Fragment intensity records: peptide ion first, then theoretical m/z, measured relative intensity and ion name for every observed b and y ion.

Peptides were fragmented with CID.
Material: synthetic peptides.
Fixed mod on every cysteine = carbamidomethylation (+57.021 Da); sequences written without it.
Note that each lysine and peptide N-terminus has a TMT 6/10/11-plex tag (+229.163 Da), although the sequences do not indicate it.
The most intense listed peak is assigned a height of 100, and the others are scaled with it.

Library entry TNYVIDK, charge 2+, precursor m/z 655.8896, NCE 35
331.22 10 b1+
376.28 87 y1+
445.26 11 b2+
491.30 17 y2+
604.39 32 y3+
608.32 28 b3+
703.46 28 y4+
707.39 35 b4+
820.48 20 b5+
866.52 14 y5+
935.50 100 b6+
980.56 19 y6+

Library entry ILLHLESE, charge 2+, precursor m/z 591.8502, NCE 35
235.09 3 y2+
343.25 2 b1+
353.74 46 b4++
364.14 2 y3+
410.29 24 b5++
456.34 5 b2+
474.81 100 b6++
477.22 4 y4+
518.32 44 b7++
569.42 29 b3+
614.28 4 y5+
706.48 25 b4+
727.36 1 y6+
819.57 13 b5+
948.61 2 b6+

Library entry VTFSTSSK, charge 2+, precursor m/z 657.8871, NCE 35
329.24 45 b1+
369.71 2 y5++
376.28 13 y1+
430.29 25 b2+
443.25 2 y6++
463.31 16 y2+
493.77 3 y7++
550.34 27 y3+
577.35 30 b3+
651.39 18 y4+
664.39 9 b4+
738.42 50 y5+
765.43 11 b5+
852.47 9 b6+
885.49 39 y6+
939.50 6 b7+
986.54 100 y7+

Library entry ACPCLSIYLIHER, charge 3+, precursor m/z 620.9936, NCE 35
221.11 2 y3++
277.66 7 y4++
301.21 2 b1+
304.16 9 y2+
334.20 4 y5++
441.22 39 y3+
461.24 34 b2+
472.27 13 y7++
515.79 17 y8++
554.30 60 y4+
558.29 7 b3+
572.33 8 y9++
667.39 48 y5+
700.87 6 y11++
718.32 30 b4+
779.41 10 b11++
780.89 1 y12++
830.45 100 y6+
831.41 62 b5+
843.93 22 b12++
918.44 20 b6+
943.54 16 y7+
1030.57 24 y8+
1031.52 36 b7+
1143.65 3 y9+
1194.58 6 b8+
1307.67 2 b9+
1420.75 3 b10+

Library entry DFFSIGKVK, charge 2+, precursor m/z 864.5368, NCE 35
345.20 25 b1+
376.28 26 y1+
445.32 7 y4++
475.34 16 y2+
492.27 21 b2+
501.86 5 y5++
545.37 11 y6++
618.91 9 y7++
627.37 24 b7++
639.33 25 b3+
676.90 15 b8++
692.44 100 y8++
726.37 29 b4+
832.60 15 y3+
839.45 16 b5+
889.62 68 y4+
896.47 8 b6+
1002.71 23 y5+
1089.74 41 y6+
1236.81 20 y7+
1253.73 20 b7+
1352.80 21 b8+
1383.88 19 y8+

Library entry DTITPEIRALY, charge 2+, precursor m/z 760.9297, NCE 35
345.20 14 b1+
366.20 12 y3+
446.24 8 b2+
522.30 52 y4+
559.33 11 b3+
578.33 100 b8++
588.83 2 y10++
613.85 9 b9++
635.39 63 y5+
660.38 26 b4+
670.39 42 b10++
861.48 19 y7+
886.47 56 b6+
962.53 14 y8+
999.56 6 b7+
1075.61 7 y9+
1155.66 28 b8+
1176.66 20 y10+

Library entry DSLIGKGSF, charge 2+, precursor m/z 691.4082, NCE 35
253.12 2 y2+
310.14 1 y3+
345.20 37 b1+
432.23 20 b2+
519.31 1 y8++
536.84 49 b6++
545.31 45 b3+
565.35 74 b7++
608.87 100 b8++
658.40 47 b4+
667.40 15 y4+
715.42 8 b5+
724.42 65 y5+
837.50 38 y6+
950.59 14 y7+
1037.62 46 y8+
1129.70 2 b7+

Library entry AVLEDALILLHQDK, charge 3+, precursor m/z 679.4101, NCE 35
301.21 1 b1+
376.28 9 y1+
378.71 12 y4++
400.28 1 b2+
435.26 3 y5++
491.30 100 y2+
513.36 1 b3+
548.34 61 y7++
604.88 2 y8++
619.36 21 y3+
640.40 6 y9++
642.40 2 b4+
709.43 8 b11++
756.42 24 y4+
757.43 15 b5+
773.46 11 b12++
828.47 9 b6+
830.98 5 b13++
868.51 1 y13++
869.50 9 y5+
941.55 21 b7+
982.59 4 y6+
1054.63 9 b8+
1167.72 6 b9+
1280.80 4 b10+